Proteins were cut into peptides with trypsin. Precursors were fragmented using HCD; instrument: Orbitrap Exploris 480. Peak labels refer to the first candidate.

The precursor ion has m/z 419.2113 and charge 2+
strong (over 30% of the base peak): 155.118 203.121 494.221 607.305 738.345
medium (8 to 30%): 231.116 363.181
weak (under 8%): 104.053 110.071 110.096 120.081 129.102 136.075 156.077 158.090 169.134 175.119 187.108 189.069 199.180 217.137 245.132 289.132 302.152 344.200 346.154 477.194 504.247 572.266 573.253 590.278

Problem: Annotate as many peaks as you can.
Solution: 607.305 (y5), 203.121 (a2), 494.221 (y4), 738.345 (y6), 231.116 (b2), 363.181 (y3), 217.137 (internal ML-CO), 175.119 (y1), 104.053 (M immonium), 346.154 (y3-NH3), 477.194 (y4-NH3), 590.278 (y5-NH3), 245.132 (internal ML), 344.200 (b3), 302.152 (internal LMG), 289.132 (y2-NH3), 158.090 (y1-NH3), 189.069 (internal MG)

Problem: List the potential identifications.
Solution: VMLMGMR (very high, 99%)

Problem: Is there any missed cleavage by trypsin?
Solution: None.